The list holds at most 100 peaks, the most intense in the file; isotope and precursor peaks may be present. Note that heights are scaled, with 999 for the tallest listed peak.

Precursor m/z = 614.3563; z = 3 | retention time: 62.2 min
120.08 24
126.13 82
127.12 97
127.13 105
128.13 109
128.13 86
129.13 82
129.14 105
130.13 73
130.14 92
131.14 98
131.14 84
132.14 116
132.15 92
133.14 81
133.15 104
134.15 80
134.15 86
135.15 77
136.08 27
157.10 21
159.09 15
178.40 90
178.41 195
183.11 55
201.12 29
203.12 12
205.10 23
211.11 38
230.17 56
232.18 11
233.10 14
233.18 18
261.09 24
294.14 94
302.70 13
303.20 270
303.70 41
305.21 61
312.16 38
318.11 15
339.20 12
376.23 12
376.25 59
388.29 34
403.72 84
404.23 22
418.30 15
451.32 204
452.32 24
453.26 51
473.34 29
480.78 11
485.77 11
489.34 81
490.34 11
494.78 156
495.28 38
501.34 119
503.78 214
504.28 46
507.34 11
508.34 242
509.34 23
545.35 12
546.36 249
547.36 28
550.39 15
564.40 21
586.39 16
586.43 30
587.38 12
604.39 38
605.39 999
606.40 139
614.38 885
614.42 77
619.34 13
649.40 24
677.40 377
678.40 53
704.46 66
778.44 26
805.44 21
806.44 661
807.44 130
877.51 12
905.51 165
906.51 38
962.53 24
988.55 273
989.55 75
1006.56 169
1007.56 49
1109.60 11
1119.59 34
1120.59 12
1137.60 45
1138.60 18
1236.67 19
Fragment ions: 126.13 [reporter] | 127.12 [reporter] | 127.13 [reporter] | 128.13 [reporter] | 128.13 [reporter] | 129.13 [reporter] | 129.14 [reporter] | 130.13 [reporter] | 130.14 [reporter] | 131.14 [reporter] | 131.14 [reporter] | 132.14 [reporter] | 132.15 [reporter] | 133.14 [reporter] | 133.15 [reporter] | 134.15 [reporter] | 134.15 [reporter] | 135.15 [reporter] | 183.11 [int VT-H2O] | 201.12 [int VT] | 205.10 [int TM-CO] | 233.10 [int TM] | 261.09 [int ME] | 303.20 [y3 2+] | 303.70 [y3 2+ isotope] | 305.21 [intact tag] | 318.11 [int GME] | 376.25 [b1] | 451.32 [y1] | 452.32 [y1 isotope] | 489.34 [b2] | 490.34 [b2 isotope] | 508.34 [y2] | 509.34 [y2 isotope] | 546.36 [b3] | 547.36 [b3 isotope] | 587.38 [y3-H2O] | 605.39 [y3] | 606.40 [y3 isotope] | 649.40 [a4] | 677.40 [b4] | 678.40 [b4 isotope] | 704.46 [y4] | 778.44 [a5] | 806.44 [b5] | 807.44 [b5 isotope] | 877.51 [a6] | 905.51 [b6] | 906.51 [b6 isotope] | 988.55 [b7-H2O] | 989.55 [b7-H2O isotope] | 1006.56 [b7] | 1007.56 [b7 isotope] | 1109.60 [a8] | 1119.59 [b8-H2O] | 1120.59 [b8-H2O isotope] | 1137.60 [b8] | 1138.60 [b8 isotope] | 1236.67 [b9]
Ranking:
- (tmtpro)-ALGMEVTMVPGK(tmtpro)	0.99
Modifications: a TMTpro tag on the N-terminus and a TMTpro tag on K12
Calculated mass: 1840.0448 Da
Share of listed intensity explained: 71%
Bond coverage: 11 of 11
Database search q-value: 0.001
Precursor neutral mass: 1840.047 Da
Residues the ladder does not order: none

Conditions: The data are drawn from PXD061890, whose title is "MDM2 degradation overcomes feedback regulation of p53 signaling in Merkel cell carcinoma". The sample was obtained from Homo sapiens. Enzyme: trypsin. Acquisition details: instrument Orbitrap Fusion Lumos, fragmentation HCD.